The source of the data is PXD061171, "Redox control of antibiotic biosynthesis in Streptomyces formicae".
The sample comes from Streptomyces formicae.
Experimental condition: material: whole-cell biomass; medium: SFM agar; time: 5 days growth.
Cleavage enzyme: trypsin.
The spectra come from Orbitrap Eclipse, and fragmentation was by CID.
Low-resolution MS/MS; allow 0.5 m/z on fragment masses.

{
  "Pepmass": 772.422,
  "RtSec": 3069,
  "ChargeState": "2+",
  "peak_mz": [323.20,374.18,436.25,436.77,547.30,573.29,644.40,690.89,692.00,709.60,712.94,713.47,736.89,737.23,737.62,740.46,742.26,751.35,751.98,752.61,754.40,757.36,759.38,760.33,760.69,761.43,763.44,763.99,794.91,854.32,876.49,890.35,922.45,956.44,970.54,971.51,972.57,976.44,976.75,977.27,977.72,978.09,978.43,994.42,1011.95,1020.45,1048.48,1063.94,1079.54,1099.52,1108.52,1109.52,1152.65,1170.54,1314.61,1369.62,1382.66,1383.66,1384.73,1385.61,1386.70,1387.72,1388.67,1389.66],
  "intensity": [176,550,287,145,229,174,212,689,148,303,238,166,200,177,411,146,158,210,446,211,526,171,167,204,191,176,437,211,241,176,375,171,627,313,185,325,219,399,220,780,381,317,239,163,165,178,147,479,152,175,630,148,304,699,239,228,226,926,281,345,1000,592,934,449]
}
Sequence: [TMTpro]-MHAQAVIDAAGR (confidence 0.90)
Modifications: a TMTpro tag on the N-terminus; Elemental formula: C59[13C]7H111N19[15N]2O19S; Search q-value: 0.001; Observed mass: 1542.829 Da; Order taken from the database: Q4-D8, A9-G11
Fragment ions:
374.18 → y4
436.25 → b1
573.29 → b2
644.40 → b3
754.40 → b4-H2O
763.44 → precursor-H2O^2+
971.51 → y10
972.57 → y10 iso1
1108.52 → y11
1109.52 → y11 iso1
1152.65 → b8-H2O
1170.54 → b8
1369.62 → b11